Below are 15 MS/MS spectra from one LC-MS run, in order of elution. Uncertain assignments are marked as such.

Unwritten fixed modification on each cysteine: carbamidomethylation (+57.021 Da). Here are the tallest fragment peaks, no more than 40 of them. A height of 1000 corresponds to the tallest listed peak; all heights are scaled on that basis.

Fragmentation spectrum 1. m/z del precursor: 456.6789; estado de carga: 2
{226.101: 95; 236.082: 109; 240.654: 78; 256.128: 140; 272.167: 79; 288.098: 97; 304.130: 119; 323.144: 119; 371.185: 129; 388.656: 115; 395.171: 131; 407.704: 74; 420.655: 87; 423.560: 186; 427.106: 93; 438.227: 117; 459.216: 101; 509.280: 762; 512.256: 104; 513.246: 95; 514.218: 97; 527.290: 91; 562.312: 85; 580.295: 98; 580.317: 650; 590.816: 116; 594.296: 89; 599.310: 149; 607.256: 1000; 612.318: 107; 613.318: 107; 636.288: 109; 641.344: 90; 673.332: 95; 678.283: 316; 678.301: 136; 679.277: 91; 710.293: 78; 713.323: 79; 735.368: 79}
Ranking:
1) YGVIFS[Phospho]M[Oxidation], probability 45%
Peak annotations: b5 (580.317), y5-H3PO4 (594.296), b5-H2O (562.312)

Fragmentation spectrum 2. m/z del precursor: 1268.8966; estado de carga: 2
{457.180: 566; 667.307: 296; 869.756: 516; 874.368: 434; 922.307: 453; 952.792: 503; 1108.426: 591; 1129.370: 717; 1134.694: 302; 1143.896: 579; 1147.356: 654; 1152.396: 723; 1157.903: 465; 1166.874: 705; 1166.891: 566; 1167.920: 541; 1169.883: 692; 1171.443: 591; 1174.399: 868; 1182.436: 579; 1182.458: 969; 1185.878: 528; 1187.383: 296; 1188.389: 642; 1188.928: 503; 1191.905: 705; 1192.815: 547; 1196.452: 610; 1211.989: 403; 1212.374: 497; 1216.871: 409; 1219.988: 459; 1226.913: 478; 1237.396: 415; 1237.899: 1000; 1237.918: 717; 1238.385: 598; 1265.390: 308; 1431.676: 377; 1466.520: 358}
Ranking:
1) CACTAGY[Phospho]HWS[Phospho]QDCECCRR, probability 40%
2) CACT[Phospho]AGYHWS[Phospho]QDCECCRR, probability 15%
Peak annotations (first sequence): b9 (1187.383)

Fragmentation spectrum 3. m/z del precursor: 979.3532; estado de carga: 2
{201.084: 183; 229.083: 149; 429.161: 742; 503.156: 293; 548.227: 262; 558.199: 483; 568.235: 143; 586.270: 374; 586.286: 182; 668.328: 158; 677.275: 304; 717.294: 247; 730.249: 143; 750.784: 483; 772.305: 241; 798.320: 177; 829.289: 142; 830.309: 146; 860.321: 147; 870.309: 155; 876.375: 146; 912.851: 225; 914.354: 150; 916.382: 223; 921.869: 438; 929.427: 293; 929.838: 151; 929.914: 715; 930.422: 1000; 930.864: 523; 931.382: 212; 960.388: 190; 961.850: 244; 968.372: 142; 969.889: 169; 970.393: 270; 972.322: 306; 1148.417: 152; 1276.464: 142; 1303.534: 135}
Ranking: none found

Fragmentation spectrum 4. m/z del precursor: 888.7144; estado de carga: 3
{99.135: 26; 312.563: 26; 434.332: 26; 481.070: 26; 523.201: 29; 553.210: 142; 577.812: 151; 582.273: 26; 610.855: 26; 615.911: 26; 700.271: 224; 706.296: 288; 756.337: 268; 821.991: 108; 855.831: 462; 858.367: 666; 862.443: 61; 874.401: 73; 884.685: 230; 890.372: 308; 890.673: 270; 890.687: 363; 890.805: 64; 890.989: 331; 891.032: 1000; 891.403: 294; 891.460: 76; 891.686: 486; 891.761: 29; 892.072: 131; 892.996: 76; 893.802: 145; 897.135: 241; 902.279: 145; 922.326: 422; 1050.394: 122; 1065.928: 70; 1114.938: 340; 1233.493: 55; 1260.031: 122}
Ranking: no reliable match

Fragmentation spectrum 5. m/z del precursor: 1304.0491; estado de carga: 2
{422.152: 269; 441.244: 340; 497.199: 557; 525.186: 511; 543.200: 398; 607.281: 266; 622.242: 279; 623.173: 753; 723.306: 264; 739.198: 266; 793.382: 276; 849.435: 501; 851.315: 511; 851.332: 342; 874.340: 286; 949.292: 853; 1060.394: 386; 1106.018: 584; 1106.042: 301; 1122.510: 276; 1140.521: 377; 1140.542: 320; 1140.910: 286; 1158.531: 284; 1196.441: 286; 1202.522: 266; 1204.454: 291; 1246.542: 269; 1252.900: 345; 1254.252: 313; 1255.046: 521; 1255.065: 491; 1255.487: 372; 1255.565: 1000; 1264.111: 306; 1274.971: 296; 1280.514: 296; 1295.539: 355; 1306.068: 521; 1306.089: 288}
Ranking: unassigned

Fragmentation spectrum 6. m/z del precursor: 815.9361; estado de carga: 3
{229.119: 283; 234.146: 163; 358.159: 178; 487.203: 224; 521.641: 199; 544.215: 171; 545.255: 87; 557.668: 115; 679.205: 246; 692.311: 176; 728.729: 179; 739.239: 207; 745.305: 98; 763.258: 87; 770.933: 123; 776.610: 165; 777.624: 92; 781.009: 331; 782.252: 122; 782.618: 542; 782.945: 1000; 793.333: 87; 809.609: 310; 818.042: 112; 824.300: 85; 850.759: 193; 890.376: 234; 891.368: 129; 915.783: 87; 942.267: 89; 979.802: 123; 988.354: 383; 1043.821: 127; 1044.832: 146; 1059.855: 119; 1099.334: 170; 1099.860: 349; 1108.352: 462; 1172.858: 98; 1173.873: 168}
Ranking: no confident match

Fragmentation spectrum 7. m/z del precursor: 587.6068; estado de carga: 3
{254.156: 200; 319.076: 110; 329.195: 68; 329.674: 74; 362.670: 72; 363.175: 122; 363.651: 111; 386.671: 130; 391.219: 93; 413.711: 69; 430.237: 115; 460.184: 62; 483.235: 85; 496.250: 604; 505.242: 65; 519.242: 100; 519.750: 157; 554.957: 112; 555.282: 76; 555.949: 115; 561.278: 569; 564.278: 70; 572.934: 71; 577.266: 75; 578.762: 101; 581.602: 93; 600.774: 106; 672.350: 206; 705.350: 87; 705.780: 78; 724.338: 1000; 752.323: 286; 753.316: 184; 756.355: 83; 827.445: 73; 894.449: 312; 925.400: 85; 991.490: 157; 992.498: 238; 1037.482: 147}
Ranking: unassigned

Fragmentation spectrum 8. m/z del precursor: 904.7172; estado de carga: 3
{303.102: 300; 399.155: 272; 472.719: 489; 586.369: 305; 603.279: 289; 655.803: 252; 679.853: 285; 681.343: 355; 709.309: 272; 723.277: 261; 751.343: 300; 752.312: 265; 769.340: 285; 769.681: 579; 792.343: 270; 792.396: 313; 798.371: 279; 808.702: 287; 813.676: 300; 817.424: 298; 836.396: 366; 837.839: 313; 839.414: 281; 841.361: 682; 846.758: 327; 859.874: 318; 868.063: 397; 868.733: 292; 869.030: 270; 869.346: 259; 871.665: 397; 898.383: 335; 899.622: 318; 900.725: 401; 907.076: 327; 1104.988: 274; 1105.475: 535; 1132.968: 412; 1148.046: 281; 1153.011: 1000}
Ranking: none found

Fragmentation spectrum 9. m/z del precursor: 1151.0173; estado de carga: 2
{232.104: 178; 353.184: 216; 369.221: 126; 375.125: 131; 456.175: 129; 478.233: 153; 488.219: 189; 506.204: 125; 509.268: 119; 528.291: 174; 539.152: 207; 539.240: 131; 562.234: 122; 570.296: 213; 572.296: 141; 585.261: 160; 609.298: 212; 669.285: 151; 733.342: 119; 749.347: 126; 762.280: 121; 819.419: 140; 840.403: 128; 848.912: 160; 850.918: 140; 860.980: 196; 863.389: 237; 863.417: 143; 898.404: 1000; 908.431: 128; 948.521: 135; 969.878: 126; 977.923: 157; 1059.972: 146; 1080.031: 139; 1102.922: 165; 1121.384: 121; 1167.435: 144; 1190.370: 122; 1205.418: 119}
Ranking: no peptide assigned

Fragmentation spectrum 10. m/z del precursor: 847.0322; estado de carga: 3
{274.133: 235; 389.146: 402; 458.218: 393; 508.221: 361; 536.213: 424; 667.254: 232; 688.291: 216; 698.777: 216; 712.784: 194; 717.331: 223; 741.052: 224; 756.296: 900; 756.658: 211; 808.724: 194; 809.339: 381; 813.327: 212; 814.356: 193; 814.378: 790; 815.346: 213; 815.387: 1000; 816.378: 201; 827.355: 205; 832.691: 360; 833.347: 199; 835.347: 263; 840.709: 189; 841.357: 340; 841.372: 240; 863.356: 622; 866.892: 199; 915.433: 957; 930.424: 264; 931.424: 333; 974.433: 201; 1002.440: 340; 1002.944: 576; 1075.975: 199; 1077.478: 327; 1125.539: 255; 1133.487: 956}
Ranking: no confident match

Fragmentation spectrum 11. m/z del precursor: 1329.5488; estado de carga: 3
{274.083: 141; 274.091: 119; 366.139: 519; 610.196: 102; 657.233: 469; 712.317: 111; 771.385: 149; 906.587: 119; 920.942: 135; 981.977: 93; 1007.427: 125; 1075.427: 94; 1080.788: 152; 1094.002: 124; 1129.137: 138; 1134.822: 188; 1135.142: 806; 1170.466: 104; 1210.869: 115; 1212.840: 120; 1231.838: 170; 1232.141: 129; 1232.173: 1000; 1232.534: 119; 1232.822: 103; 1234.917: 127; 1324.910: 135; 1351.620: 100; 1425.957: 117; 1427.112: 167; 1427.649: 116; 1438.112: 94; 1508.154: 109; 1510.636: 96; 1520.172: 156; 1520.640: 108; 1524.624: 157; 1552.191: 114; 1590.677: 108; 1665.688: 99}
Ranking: unidentified

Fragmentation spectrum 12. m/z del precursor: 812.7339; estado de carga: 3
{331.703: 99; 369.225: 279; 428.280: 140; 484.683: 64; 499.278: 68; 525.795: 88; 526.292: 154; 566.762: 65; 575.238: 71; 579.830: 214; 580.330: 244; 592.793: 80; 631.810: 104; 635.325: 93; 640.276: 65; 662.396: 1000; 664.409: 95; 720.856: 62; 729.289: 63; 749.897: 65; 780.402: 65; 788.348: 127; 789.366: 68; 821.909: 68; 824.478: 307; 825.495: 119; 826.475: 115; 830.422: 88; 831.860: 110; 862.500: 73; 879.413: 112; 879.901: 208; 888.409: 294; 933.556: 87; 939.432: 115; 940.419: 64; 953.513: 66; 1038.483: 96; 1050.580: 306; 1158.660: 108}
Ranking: no reliable match

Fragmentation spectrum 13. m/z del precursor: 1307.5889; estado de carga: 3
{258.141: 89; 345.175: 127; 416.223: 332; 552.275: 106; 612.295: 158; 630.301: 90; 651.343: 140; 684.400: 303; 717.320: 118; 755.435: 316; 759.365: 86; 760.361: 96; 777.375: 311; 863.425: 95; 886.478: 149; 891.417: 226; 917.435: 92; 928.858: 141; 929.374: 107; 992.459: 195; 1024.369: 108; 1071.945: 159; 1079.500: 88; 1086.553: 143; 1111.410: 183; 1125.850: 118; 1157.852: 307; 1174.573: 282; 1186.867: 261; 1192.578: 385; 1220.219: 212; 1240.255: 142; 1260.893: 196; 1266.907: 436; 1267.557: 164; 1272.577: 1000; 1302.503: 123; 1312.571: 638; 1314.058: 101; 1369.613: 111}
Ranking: not identified

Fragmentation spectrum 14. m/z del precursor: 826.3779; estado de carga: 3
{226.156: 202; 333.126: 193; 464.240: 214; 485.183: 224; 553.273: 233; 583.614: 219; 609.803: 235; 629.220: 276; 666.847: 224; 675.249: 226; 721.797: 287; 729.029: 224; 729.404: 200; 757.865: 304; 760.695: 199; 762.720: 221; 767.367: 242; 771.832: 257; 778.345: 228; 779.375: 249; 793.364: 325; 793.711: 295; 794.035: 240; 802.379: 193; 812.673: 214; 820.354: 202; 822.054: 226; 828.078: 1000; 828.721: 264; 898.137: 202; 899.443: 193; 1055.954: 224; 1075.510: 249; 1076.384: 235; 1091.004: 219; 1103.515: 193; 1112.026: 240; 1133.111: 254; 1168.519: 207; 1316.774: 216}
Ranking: no reliable match

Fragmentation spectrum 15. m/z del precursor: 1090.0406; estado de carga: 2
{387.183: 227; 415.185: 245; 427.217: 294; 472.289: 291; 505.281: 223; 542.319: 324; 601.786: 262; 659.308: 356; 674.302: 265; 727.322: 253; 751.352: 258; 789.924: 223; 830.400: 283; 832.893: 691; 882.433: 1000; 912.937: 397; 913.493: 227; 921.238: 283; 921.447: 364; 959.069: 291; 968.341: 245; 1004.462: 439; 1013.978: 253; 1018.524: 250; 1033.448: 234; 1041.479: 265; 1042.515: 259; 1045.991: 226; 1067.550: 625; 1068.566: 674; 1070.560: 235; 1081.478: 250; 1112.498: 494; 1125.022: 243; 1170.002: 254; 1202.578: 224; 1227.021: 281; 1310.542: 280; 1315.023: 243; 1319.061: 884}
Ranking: unknown

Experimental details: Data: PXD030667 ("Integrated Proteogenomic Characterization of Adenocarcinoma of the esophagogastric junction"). Derived from Homo sapiens. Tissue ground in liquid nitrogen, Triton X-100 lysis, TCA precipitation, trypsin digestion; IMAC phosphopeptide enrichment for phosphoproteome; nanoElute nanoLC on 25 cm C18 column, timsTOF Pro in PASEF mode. Proteolysis: trypsin.